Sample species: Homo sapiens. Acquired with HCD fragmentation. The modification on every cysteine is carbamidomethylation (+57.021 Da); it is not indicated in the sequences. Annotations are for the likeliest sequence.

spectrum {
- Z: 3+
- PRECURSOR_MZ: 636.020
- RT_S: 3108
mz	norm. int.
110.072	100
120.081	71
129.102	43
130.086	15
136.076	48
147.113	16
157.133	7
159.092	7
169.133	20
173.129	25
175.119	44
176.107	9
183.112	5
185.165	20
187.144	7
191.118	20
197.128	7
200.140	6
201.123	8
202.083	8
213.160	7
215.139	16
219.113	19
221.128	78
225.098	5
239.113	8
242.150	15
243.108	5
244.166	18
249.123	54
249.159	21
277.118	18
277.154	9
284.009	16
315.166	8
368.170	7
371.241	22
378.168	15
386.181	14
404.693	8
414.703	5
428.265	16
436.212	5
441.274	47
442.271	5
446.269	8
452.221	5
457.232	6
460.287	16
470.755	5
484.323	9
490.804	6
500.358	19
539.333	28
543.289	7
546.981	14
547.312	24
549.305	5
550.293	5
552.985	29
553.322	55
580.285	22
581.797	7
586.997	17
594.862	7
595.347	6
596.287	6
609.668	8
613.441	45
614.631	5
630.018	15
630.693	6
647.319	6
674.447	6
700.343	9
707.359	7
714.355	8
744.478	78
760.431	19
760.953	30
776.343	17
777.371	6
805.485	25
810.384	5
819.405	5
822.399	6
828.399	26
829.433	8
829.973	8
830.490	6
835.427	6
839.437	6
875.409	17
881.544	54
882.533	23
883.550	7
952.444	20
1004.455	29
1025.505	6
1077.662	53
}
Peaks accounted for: 175.119 -> y1+, 500.358 -> y4+, 613.441 -> y5+, 744.478 -> y6+, 881.544 -> y7+, 441.274 -> y7++, 490.804 -> y8++, 1077.662 -> y9+, 539.333 -> y9++, 760.431 -> y13++, 552.985 -> y14+++, 249.123 -> b2+, 386.181 -> b3+, 700.343 -> b6+, 828.399 -> b7+, 414.703 -> b7++, 368.170 -> b3-H2O+, 810.384 -> b7-H2O+, 221.128 -> a2+, 630.018 -> p-NH3+++, 169.133 -> int(PV-CO), 185.165 -> int(LV-CO), 197.128 -> int(PV), 202.083 -> int(SN), 213.160 -> int(LV), 225.098 -> int(HS), 239.113 -> int(TH), 242.150 -> int(LQ), 315.166 -> int(SNL), 110.072 -> imm. H, 120.081 -> imm. F, 553.322 -> y14+++ isotope
Possible peptides:
1) FTHSNLQPVHMILVLR at M+1 - high
Molecular formula: C87H141N25O21S
Protein's organism: Homo sapiens
Measured neutral mass: 1905.038 Da (M+1 peak)
Order not fixed by the main ion series: F1-T2, S4-L6, L13-L15